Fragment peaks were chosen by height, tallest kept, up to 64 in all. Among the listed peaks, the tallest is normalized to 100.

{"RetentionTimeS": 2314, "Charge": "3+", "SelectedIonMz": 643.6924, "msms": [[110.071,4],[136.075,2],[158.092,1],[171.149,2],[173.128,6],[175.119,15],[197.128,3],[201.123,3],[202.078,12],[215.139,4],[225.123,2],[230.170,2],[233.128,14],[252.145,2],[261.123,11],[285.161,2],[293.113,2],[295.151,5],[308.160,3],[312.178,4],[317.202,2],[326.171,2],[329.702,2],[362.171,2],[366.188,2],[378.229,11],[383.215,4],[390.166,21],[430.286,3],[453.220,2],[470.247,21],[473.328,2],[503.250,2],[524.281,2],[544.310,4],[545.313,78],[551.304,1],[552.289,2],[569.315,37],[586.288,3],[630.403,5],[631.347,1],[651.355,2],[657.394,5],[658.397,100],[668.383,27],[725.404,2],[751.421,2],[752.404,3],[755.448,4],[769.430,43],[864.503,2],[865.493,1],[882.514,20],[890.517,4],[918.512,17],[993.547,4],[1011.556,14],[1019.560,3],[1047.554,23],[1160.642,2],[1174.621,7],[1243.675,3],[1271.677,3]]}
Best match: (tmt)-SLDIPYELTVVSAHR [secure, 99%]
Intensity explained: 91%; Bonds covered: 14 of 14; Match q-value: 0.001; Neutral mass: 1928.055 Da; Order not fixed by the main ion series: none
Explained peaks: imm. H 110.07 | imm. Y 136.08 | y1-NH3 158.09 | int. TV-CO 173.13 | y1 175.12 | int. LT-H2O 197.13 | int. TV 201.12 | int. LT 215.14 | intact tag 230.17 | int. PY-CO 233.13 | int. PY 261.12 | y5 2+ 285.16 | int. YE 293.11 | y2-NH3 295.15 | y2 312.18 | b1 317.20 | int. DIP 326.17 | y3-NH3 366.19 | y3 383.22 | int. PYE 390.17 | b2 430.29 | y4-NH3 453.22 | y4 470.25 | int. IPYE 503.25 | b3 545.31 | y5-H2O 551.30 | y5-NH3 552.29 | y5 569.32 | a4 630.40 | y6-NH3 651.36 | b4 658.40 | y6 668.38 | y7-H2O 751.42 | y7-NH3 752.40 | b5 755.45 | y7 769.43 | y8-H2O 864.50 | y8-NH3 865.49 | y8 882.51 | a6 890.52 | b6 918.51 | y9-H2O 993.55 | y9 1011.56 | a7 1019.56 | b7 1047.55 | b8 1160.64 | y10 1174.62 | b9-H2O 1243.68 | y11 1271.68

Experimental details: Sample from Chryseobacterium sp. P567. Sample details: strain: WX1; material: cells; time: 24 h; medium: doxycycline degradation medium. The digesting enzyme was trypsin. Measured on Orbitrap Exploris 480 (HCD).